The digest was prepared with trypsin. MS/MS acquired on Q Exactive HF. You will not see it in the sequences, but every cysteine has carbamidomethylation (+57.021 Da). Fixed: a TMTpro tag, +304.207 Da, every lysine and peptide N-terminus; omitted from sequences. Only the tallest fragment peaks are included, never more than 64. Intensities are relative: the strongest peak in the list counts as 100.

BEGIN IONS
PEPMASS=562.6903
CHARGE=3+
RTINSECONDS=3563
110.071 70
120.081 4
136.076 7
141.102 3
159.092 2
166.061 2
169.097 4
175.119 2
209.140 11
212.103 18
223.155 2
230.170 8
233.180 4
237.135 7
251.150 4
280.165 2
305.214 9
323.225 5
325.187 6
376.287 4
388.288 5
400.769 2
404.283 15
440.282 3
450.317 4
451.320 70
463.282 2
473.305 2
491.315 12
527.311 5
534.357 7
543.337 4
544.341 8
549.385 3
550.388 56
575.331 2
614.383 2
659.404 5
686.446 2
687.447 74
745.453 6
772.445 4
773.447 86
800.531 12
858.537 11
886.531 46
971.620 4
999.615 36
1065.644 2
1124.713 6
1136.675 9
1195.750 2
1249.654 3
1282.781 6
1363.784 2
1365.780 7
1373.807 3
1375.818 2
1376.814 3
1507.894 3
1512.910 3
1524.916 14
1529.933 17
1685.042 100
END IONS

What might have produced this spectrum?
VSAPNLLHVK
Chance of being right: 99%

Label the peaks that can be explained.
773.45	b5
687.45	y3
110.07	Imm-H
451.32	y1
550.39	y2
886.53	b6
999.62	b7
212.10	internal PN
404.28	b1
491.32	b2
800.53	y4
858.54	a6
209.14	internal HV-CO
1136.68	b8
305.21	tag ion
544.34	b3-H2O
534.36	a3
237.14	internal HV
1124.71	y7
325.19	internal PNL
1282.78	y9
745.45	a5
659.40	b4
251.15	internal LH
971.62	a7
169.10	internal AP
376.29	a1
141.10	internal AP-CO
575.33	internal PNLLH
400.77	y4^2+
223.16	internal LH-CO
473.31	b2-H2O
1195.75	y8